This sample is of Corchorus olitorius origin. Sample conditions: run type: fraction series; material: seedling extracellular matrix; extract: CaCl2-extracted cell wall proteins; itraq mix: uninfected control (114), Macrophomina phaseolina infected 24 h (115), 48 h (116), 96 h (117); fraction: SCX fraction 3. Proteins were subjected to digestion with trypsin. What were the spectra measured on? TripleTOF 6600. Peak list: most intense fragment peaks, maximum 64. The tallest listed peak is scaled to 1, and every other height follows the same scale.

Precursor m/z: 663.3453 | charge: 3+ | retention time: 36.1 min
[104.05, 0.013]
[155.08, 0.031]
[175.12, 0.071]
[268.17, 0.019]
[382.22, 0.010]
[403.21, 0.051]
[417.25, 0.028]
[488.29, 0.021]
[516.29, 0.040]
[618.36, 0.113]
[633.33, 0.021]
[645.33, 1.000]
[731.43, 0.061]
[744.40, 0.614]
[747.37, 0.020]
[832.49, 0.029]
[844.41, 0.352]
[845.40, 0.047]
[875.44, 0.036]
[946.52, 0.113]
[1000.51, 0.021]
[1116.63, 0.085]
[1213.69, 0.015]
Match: (itraq4)-GSNIEVMLGVPNTDLER (99%)
PTMs: an iTRAQ 4-plex tag on the N-terminus; Calculated mass: 1987.0166 Da; Intensity explained: 81%; Protein match: glucan endo-1,3-beta-D-glucosidase (COLO4_21320, A0A1R3IU39); Position in protein: 54-70; Order taken from the database: G1-N3, G9-V10, T13-D14, L15-E16
Fragment ions:
m/z 104.05: Imm-M
m/z 175.12: y(1)
m/z 403.21: b(3)
m/z 417.25: y(3)
m/z 488.29: a(4)
m/z 516.29: b(4)
m/z 633.33: y(5)
m/z 645.33: b(5)
m/z 744.40: b(6)
m/z 747.37: y(6)
m/z 844.41: y(7)
m/z 875.44: b(7)
m/z 1000.51: y(9)